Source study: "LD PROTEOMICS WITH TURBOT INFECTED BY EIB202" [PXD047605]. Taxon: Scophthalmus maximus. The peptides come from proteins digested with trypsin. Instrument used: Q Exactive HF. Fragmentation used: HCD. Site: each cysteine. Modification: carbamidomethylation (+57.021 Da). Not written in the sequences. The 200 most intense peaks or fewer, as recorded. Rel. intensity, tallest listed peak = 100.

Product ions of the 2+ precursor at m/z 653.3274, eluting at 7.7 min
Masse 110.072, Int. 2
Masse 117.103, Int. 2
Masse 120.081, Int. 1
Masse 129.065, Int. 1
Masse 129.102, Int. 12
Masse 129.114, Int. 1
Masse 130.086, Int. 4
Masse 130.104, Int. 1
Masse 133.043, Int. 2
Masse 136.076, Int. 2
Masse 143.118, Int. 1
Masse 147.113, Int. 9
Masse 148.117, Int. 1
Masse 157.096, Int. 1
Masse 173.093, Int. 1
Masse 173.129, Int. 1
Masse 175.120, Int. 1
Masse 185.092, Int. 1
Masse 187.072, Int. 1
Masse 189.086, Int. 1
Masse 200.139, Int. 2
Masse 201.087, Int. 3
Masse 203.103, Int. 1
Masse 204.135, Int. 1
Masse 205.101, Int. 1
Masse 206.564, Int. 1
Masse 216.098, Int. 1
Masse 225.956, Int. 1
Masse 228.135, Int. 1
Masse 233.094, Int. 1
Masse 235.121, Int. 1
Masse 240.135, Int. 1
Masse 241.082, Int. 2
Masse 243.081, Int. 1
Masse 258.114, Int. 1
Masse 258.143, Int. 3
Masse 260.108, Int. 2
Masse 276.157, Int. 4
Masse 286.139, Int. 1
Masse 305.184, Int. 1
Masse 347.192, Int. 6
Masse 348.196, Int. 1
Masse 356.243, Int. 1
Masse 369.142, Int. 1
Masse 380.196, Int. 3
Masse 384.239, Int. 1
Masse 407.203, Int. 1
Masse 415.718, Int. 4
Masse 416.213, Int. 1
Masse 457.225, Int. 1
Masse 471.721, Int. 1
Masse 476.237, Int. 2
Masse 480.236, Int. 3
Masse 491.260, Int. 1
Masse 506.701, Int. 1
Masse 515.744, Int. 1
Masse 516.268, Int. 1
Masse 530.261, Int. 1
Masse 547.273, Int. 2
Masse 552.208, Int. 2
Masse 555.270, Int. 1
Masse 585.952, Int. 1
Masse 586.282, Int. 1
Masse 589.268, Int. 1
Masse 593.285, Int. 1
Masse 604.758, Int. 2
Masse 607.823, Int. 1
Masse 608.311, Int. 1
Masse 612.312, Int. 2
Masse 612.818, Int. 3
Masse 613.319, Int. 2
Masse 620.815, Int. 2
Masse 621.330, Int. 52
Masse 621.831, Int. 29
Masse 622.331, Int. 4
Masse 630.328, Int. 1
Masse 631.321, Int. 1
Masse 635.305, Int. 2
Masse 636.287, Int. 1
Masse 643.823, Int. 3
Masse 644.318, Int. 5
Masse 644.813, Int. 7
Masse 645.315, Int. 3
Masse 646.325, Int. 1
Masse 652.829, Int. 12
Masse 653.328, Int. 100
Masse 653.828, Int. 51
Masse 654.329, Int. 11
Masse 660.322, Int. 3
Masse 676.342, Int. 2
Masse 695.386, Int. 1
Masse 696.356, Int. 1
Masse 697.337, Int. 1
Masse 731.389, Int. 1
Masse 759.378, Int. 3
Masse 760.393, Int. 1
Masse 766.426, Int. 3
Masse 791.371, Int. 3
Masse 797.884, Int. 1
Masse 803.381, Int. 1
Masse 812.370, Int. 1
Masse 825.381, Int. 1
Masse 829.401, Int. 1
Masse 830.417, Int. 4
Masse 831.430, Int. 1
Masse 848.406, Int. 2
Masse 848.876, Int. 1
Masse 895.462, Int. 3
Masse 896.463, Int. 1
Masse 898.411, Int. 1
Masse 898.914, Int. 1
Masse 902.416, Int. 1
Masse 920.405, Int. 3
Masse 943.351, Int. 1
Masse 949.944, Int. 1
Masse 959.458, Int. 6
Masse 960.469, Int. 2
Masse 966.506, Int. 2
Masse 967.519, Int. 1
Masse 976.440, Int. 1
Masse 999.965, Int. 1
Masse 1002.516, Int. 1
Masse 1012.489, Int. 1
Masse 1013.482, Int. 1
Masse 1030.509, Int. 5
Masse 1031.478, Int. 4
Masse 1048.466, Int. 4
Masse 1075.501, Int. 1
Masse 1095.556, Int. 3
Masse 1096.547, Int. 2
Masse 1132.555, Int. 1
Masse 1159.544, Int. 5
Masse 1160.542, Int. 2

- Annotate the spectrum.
  653.33: precursor++; 621.33: precursor-CH4SO++; 653.83: precursor++ 13C; 621.83: precursor-CH4SO++ 13C; 129.10: y1-H2O; 654.33: precursor++ 13C2; 147.11: y1; 644.81: precursor-NH3++; 959.46: b8; 347.19: y3; 1030.51: b9; 1159.54: b10; 644.32: precursor-H2O++; 622.33: precursor-CH4SO++ 13C2; 130.09: y1-NH3; 276.16: y2; 415.72: b7++; 830.42: b7; 895.46: b8-CH4SO; 258.14: y2-H2O; 759.38: b6; 645.32: precursor-NH3++ 13C; 480.24: b8++; 660.32: b5; 380.20: b6++; 766.43: b7-CH4SO; 966.51: b9-CH4SO; 547.27: y5; 476.24: y4; 1160.54: b10 13C; 960.47: b8 13C; 760.39: y7; 896.46: b8-CH4SO 13C; 1012.49: b9-H2O; 695.39: b6-CH4SO; 731.39: a6; 129.11: a1; 1002.52: y9; 286.14: b2-H2O; 515.74: b9++; 348.20: y3 13C; 407.20: b7-NH3++; 148.12: y1 13C; 471.72: b8-NH3++; 130.10: y1-H2O 13C

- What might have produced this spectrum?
  RM[+15.9949]EINVAEAEK [high]

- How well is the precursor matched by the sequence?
  Theoretical m/z 653.3270; mass error +0.6 ppm.